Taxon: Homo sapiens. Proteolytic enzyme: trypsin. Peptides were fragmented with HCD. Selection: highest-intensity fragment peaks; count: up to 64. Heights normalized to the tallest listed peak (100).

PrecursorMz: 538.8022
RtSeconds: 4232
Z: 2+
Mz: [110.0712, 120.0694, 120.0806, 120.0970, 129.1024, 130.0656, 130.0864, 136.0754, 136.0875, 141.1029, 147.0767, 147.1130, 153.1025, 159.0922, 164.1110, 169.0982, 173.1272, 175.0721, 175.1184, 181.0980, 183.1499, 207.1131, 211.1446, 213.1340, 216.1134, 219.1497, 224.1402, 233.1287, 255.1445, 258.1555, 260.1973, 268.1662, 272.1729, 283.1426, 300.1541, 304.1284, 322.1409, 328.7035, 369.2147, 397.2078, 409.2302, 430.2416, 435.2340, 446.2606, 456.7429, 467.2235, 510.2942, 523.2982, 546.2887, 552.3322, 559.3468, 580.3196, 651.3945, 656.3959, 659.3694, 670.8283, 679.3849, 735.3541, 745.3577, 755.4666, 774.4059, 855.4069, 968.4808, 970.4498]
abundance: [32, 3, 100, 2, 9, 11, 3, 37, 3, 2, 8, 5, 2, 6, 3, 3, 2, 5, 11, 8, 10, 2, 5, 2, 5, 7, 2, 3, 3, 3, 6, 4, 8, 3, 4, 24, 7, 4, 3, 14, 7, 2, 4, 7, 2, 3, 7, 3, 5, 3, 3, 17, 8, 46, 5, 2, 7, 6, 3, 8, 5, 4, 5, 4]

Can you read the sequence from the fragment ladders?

At charge 2+, a precursor m/z of 538.8022 gives a neutral mass of 1075.590 Da.

Here is the y series, read from the C-terminus and starting from water plus a proton (19.018):
y1 147.1130: +128.0952 = K
y2 260.1973: +113.0843 = L/I
y? 446.2606: +186.0633 = a gap that fits W, or A + D, or E + G (order open)
y? 559.3468: +113.0862 = L/I
y? 656.3959: +97.0491 = P
y? 755.4666: +99.0707 = V
Going from the last y ion to the whole peptide (MH+): 321.13 = an unassigned stretch

b ladder as read from the N-terminus, with a proton (1.007) as the base:
b2 175.0721: +174.0648 = possibly S + S
b3 322.1409: +147.0688 = F

Together the steps give (174.0648 Da)FVPL(186.0633 Da)LK, with each open stretch written as its mass. Each L may be isoleucine.

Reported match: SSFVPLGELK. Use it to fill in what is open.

- SS: calculated 174.064, observed 174.0648
- GE: calculated 186.064, observed 186.0633
Peptide mass: 1075.591 Da (calculated).

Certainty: 0.99
Fragment ions: 147.1130 y1, 260.1973 y2, 446.2606 y4, 559.3468 y5, 656.3959 y6, 328.7035 y6^2, 755.4666 y7, 175.0721 b2, 322.1409 b3, 129.1024 y1-18, 130.0864 y1-17, 304.1284 b3-18, 147.0767 a2, 183.1499 internal PL-28, 211.1446 internal PL, 268.1662 internal PLG, 300.1541 internal LGE, 397.2078 internal PLGE, 510.2942 internal PLGEL, 120.0806 immonium F